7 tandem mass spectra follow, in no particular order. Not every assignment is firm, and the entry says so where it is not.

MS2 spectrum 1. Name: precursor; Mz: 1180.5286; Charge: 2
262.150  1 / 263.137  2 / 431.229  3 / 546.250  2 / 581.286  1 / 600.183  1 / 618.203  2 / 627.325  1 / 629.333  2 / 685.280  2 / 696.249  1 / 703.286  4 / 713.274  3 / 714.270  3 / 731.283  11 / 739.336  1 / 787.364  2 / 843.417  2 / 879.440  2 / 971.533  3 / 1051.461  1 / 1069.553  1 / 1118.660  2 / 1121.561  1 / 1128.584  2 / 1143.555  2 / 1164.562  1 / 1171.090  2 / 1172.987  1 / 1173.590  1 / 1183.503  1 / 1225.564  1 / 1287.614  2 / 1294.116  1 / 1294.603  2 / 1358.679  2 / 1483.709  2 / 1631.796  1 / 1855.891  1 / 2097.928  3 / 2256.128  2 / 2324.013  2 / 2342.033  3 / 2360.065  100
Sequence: EN[+0.9840]GSDNLPSSAGSGDKPLSDPAPF
Est. probability: 70%
Could also be: ENGSDN[+0.9840]LPSSAGSGDKPLSDPAPF - 15%
The fragments leave the site open.
Peak annotations under the best match:
y2 263.137
y4 431.229
y5 546.250
b6-H2O 600.183
b6 618.203
a7 703.286
b7-H2O 713.274
b7-NH3 714.270
b7 731.283
y8 843.417
y9 971.533
y11 1143.555
y13 1287.614
y14 1358.679
b22 2097.928

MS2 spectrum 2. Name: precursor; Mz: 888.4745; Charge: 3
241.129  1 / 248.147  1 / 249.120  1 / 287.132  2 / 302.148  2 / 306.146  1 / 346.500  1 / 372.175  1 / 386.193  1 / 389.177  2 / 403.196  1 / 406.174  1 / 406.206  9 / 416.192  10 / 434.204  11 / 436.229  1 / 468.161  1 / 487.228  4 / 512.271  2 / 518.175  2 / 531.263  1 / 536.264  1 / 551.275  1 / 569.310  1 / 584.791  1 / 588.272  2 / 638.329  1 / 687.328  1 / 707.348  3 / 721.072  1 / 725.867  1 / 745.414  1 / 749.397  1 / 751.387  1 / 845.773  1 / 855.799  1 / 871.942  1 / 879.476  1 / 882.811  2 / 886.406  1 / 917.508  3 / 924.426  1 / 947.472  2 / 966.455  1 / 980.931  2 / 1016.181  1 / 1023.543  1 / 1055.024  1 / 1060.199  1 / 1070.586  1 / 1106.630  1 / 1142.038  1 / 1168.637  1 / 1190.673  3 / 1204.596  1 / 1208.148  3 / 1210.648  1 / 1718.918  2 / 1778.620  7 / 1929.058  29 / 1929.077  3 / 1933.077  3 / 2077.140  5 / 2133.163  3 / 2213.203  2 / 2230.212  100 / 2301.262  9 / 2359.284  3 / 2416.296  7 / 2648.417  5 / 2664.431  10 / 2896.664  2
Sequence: TFGGAPGFPLGSPLSSPVFPR[+28.0313]AGFGSK
Est. probability: 35%
Peak annotations:
b2 249.120
internal PGF 302.148
b3 306.146
b5-H2O 416.192
b5 434.204
b6 531.263
internal PGFPLG 569.310
b7 588.272
parent-NH3+++ 882.811
y11 1190.673
y25++ 1208.148
y17 1718.918
y19 1929.058
y21 2133.163
y22-NH3 2213.203
y22 2230.212
y23 2301.262

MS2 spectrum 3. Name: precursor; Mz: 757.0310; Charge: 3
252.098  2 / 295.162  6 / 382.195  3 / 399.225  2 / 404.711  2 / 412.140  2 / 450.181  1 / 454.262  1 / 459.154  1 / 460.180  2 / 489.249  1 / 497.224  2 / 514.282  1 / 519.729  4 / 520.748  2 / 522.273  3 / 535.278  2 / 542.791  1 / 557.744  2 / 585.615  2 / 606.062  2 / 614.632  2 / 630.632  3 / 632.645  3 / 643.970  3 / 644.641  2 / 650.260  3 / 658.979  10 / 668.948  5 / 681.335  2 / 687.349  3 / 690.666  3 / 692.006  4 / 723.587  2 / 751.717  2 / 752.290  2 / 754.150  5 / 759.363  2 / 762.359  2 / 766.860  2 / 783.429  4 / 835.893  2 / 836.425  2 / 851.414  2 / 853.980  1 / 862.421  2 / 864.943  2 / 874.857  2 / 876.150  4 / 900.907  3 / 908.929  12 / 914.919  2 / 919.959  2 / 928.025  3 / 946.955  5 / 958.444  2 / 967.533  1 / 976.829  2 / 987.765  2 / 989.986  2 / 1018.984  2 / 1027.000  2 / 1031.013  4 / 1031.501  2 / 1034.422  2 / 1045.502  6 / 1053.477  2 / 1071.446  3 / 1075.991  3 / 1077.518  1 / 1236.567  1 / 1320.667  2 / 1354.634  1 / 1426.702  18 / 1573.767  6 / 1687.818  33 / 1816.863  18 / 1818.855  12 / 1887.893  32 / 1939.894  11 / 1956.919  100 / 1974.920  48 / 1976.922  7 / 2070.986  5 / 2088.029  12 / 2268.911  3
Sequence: KPLDYVQDHSSGVFNEASLY
Est. probability: 45%
Peak annotations:
y2 295.162
y3 382.195
b4 454.262
b15-NH3++ 835.893
b16++ 908.929
b13 1426.702
b14 1573.767
b15 1687.818
b16 1816.863
b17 1887.893
b18-H2O 1956.919
b18 1974.920
b19-NH3 2070.986
b19 2088.029

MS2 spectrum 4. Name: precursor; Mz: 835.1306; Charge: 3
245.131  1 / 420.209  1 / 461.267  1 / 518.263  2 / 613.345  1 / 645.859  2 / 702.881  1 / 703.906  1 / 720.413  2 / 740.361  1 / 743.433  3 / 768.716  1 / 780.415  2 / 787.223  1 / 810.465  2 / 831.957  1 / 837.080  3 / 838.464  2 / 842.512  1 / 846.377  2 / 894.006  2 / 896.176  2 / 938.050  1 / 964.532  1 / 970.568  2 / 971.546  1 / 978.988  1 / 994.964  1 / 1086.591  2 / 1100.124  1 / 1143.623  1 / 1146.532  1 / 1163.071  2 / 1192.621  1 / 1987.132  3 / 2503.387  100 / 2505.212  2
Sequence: KDIVTNN[+0.9840]GVIHLIDQVLIPDSAK
Est. probability: 60%
Could also be: KDIVTNNGVIHLIDQ[+0.9840]VLIPDSAK - 15%; KDIVTN[+0.9840]NGVIHLIDQVLIPDSAK - 10%
The fragments leave the site open.
Peak annotations under the best match:
y4 420.209
y7 743.433
y8 842.512
y9 970.568
b20++ 1100.124
b21++ 1143.623
b11 1192.621
b18 1987.132
parent 2503.387

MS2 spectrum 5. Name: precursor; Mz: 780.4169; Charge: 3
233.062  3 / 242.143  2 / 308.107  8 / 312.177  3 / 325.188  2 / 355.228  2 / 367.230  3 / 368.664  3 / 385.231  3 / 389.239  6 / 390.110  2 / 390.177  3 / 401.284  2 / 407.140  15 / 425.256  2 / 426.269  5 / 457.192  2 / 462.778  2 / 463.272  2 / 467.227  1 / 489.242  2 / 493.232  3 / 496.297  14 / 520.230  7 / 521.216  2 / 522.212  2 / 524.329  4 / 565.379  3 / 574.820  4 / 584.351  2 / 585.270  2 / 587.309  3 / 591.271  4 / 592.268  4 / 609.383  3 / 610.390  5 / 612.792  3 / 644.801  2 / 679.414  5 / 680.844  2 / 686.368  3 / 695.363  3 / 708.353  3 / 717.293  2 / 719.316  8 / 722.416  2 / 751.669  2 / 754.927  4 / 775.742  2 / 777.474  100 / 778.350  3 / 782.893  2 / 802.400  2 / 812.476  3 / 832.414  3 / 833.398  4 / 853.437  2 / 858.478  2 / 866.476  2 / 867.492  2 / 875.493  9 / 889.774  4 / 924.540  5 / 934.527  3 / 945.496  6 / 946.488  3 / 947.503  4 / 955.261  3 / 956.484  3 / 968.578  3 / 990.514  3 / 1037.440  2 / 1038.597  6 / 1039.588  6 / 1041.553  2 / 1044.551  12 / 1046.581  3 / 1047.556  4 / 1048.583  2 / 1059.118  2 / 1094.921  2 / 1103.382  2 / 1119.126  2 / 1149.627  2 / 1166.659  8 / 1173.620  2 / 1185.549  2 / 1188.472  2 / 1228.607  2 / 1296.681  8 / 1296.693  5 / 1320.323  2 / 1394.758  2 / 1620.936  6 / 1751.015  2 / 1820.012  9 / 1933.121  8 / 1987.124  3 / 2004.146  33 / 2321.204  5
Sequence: C[+119.0041]IALAQLLVEQNFPAIAIHR
Est. probability: 90%
PTMs: cysteinylation on C1
Backbone bonds with an ion: 17 of 19
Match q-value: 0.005
Peak annotations:
a2 308.107
y2 312.177
y7++ 389.239
internal QNF 390.177
b3 407.140
y3 425.256
internal LAQL 426.269
y8++ 462.778
y4 496.297
b4 520.230
b5 591.271
y5 609.383
b6 719.316
y7 777.474
b7 832.414
y15-NH3++ 866.476
y8 924.540
b8 945.496
y9 1038.597
b9 1044.551
y19++ 1059.118
y10-NH3 1149.627
y10 1166.659
b10 1173.620
y12 1394.758
y14 1620.936
y16 1820.012
y17 1933.121
y18-NH3 1987.124
y18 2004.146

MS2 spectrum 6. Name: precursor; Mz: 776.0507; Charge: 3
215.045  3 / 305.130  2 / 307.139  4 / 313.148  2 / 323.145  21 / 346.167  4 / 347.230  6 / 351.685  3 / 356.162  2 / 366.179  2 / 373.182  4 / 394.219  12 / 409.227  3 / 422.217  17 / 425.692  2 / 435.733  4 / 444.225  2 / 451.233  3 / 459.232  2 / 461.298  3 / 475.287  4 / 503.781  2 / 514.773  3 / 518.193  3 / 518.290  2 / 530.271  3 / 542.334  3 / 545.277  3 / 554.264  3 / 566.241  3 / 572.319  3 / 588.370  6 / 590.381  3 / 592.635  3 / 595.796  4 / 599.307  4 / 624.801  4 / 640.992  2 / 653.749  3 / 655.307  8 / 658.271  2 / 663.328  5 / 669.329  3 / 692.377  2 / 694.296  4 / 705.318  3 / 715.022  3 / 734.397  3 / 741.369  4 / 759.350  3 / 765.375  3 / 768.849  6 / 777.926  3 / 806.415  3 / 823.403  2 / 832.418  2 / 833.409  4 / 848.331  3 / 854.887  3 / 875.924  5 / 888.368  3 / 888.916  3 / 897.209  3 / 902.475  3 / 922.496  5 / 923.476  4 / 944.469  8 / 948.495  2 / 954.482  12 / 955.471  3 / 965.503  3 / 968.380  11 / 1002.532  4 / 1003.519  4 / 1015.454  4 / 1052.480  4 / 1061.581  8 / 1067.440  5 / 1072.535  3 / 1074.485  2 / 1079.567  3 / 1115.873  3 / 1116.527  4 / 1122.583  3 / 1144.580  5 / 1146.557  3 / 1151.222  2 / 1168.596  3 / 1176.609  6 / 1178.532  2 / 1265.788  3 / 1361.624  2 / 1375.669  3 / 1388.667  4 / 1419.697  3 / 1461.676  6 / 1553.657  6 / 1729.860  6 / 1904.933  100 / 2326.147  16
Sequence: GQHVPGSPFQFTVGPLGEGGAHK + a sodium ion in place of a proton (+21.982 Da) (site open)
Est. probability: 40%
Peak annotations:
b3-H2O 305.130
b3 323.145
y4-H2O 394.219
b4 422.217
y9++ 444.225
b7 663.328
y16-H2O++ 823.403
y16++ 832.418
y17++ 875.924
y10 944.469
y12 1144.580
y14 1419.697
y19 1904.933
parent 2326.147

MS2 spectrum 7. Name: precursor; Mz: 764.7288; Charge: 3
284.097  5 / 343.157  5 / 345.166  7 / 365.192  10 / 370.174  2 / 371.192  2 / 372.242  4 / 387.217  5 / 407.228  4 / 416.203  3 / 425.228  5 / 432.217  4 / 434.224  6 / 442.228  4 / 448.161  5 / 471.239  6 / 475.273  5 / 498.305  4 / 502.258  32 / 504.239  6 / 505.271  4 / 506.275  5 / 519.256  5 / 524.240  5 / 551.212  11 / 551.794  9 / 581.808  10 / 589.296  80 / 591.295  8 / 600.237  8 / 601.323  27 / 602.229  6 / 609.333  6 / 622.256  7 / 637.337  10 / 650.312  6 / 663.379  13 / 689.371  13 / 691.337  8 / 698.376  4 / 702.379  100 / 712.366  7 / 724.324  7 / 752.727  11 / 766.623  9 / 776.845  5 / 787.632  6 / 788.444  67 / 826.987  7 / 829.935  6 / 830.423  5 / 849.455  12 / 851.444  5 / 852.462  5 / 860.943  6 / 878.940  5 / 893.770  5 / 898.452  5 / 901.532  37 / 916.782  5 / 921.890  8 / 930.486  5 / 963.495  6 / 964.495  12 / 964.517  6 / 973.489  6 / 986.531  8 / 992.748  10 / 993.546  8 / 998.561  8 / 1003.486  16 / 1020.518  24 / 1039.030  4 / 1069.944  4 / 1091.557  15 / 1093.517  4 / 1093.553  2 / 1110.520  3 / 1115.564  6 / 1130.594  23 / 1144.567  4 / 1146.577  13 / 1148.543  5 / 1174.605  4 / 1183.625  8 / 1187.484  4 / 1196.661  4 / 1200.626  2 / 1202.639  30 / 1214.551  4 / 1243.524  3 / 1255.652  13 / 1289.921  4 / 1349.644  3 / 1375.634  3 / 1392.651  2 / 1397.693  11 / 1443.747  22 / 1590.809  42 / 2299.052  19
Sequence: VAGHPNIVINN[+0.9840]AAGNFISPTER
Est. probability: 70%
Could also be: VAGHPNIVIN[+0.9840]NAAGNFISPTER - 25%
The fragments leave the site open.
Peak annotations under the best match:
b4 365.192
y7++ 425.228
internal VINN[+0.9840] 442.228
y4 502.258
y5 589.296
b12++ 601.323
b7 689.371
y6 702.379
b8 788.444
y7 849.455
b17++ 852.462
b9 901.532
y8 963.495
y18++ 964.495
b10-NH3 998.561
y9-NH3 1003.486
y9 1020.518
y10 1091.557
b11 1130.594
y11-H2O 1144.567
b12-H2O 1183.625
b13-NH3 1255.652
b15 1443.747
b16 1590.809

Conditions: In terms of species, the sample is from Homo sapiens. Digestion was done with trypsin. Instrument used: timsTOF Pro. Note that fragments of known charge are reported as if singly charged.